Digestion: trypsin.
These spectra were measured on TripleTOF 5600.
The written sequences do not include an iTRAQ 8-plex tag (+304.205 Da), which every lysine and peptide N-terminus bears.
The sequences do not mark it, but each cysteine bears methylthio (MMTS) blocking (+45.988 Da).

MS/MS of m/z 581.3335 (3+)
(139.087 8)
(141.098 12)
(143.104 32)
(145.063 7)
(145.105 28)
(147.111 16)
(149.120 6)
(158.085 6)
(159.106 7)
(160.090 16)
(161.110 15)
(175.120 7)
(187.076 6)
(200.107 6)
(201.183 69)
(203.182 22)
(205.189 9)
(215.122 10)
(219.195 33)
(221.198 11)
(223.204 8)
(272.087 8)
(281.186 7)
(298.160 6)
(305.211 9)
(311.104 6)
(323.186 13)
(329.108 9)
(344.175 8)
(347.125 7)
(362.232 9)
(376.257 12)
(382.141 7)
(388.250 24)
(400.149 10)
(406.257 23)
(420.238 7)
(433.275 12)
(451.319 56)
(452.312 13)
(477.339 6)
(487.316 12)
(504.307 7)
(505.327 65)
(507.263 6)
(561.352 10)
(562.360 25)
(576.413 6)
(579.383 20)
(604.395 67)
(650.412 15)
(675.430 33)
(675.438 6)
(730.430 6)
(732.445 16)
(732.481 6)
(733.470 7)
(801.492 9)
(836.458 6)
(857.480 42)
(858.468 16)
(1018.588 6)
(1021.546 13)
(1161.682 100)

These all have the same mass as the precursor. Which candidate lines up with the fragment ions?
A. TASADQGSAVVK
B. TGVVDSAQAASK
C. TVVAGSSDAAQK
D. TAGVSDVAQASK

C; TVVAGSSDAAQK.

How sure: 0.99
Peak annotations: 305.211 cleaved tag, 406.257 b1+, 451.319 y1+, 477.339 a2+, 487.316 b2-H2O+, 505.327 b2+, 562.360 y2-NH3+, 576.413 a3+, 579.383 y2+, 604.395 b3+, 650.412 y3+, 675.438 b4+, 732.445 b5+, 801.492 b6-H2O+, 1021.546 b8+